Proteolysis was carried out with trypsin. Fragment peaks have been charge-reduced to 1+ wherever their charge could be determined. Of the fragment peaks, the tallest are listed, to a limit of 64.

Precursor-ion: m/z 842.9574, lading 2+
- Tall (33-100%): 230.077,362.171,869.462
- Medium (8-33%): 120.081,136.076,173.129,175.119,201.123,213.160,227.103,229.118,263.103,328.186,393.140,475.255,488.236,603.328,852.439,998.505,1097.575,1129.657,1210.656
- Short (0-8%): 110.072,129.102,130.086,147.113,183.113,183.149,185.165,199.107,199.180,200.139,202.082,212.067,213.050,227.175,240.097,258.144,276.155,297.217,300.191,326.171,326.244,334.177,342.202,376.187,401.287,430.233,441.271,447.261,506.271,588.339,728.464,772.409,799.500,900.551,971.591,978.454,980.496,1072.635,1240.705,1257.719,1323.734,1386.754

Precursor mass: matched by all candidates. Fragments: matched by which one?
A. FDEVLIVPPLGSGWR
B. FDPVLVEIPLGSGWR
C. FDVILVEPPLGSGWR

Best fit: C
b and y ions matched in the spectrum: 4 for A, 3 for B and 11 for C.

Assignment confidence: 0.99
Peak assignments: 175.119 (y1+); 772.409 (y7+); 869.462 (y8+); 998.505 (y9+); 1097.575 (y10+); 1210.656 (y11+); 1323.734 (y12+); 263.103 (b2+); 362.171 (b3+); 475.255 (b4+); 588.339 (b5+); 852.439 (y8-NH3+); 980.496 (y9-H2O+); 334.177 (a3+); 447.261 (a4+); 185.165 (internal VI-CO); 199.107 (internal EP-CO); 199.180 (internal IL-CO); 201.123 (internal VE-CO); 202.082 (internal GSG); 213.160 (internal VI); 227.103 (internal EP); 227.175 (internal IL); 229.118 (internal VE); 258.144 (internal LGS); 326.171 (internal VEP); 326.244 (internal VIL); 328.186 (internal DVI); 342.202 (internal LVE); 441.271 (internal DVIL); 120.081 (immonium F)